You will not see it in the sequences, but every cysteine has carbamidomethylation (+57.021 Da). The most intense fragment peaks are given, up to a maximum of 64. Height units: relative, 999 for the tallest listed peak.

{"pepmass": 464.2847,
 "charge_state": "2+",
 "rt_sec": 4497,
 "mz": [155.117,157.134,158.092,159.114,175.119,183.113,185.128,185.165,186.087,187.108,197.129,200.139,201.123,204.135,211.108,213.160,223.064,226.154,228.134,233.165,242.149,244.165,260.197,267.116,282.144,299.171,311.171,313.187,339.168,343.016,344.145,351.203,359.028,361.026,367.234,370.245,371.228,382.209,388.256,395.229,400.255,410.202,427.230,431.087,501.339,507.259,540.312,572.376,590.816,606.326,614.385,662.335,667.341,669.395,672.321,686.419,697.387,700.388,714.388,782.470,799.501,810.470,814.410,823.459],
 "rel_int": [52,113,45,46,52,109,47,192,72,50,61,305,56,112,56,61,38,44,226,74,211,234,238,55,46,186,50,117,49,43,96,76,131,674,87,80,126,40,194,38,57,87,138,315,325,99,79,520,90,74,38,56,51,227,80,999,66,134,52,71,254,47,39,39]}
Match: GALNALQLK
Assignment confidence: very strong, 99%
Not ruled out: none close
Precursor mass error: -0.1 ppm | Explained intensity: 56% | Cleavages seen: 6 of 8 | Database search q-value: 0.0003 | Protein match: DUF72 domain-containing protein (aq_1408, O67407) | Organism: Aquifex aeolicus
Ion assignments: 157.13 int AL-CO, 158.09 int NA-CO, 185.13 int AL, 186.09 int NA, 200.14 int LN-CO, 228.13 int LN, 242.15 b3, 260.20 y2, 299.17 int ALN, 313.19 int ALQ, 339.17 b4-NH3, 370.25 y3-H2O, 371.23 y3-NH3, 388.26 y3, 400.26 y7^2, 410.20 b5-NH3, 427.23 b5, 501.34 y4, 540.31 b6, 572.38 y5, 669.40 y6-NH3, 686.42 y6, 782.47 y7-NH3, 799.50 y7

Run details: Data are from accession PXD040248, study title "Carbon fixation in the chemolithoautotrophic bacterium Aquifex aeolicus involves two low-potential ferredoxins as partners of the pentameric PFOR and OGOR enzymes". The biological source of the sample is Aquifex aeolicus. The sample: strain: VF5; material: cells; medium: SME mineral medium with H2/CO2 and thiosulfate; time: late exponential phase; extract: soluble fraction. Proteolytic enzyme: trypsin. Instrument = Q Exactive; fragmentation = HCD.